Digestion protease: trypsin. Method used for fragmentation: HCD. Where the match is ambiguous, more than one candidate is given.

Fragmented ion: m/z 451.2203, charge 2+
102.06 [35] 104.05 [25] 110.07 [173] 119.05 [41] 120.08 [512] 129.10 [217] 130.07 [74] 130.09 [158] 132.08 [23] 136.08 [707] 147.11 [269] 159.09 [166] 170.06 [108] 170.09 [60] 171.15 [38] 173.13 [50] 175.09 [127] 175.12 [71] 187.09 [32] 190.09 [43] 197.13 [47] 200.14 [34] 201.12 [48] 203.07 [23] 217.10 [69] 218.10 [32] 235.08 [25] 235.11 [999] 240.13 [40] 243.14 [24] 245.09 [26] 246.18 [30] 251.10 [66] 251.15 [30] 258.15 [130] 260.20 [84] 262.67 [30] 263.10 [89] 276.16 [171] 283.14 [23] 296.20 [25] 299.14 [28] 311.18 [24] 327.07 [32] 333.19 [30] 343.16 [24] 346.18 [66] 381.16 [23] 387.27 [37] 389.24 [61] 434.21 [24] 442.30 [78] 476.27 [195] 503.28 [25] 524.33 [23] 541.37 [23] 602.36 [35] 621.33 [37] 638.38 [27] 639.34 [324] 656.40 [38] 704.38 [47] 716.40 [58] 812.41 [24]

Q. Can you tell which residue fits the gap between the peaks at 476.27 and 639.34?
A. It works out to 163.07, which fits tyrosine (Y) (residue mass 163.06).

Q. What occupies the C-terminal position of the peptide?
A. That is lysine (K).

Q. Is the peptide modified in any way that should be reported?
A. Nope.

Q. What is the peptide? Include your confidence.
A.
* DFYSIEK (prob. 99%)

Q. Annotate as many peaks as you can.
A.
  102.06 E immonium
  120.08 F immonium
  129.10 y1-H2O
  130.09 y1-NH3
  136.08 Y immonium
  147.11 y1
  173.13 SI-CO internal
  201.12 SI internal
  235.11 a2
  243.14 IE internal
  245.09 b2-H2O
  251.10 YS internal
  258.15 y2-H2O
  263.10 b2
  276.16 y2
  389.24 y3
  476.27 y4
  621.33 y5-H2O
  639.34 y5

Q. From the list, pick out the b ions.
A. b2.

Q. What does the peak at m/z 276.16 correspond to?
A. At m/z 276.16: y2, corresponding to the last 2 residues (EK), charge 1+.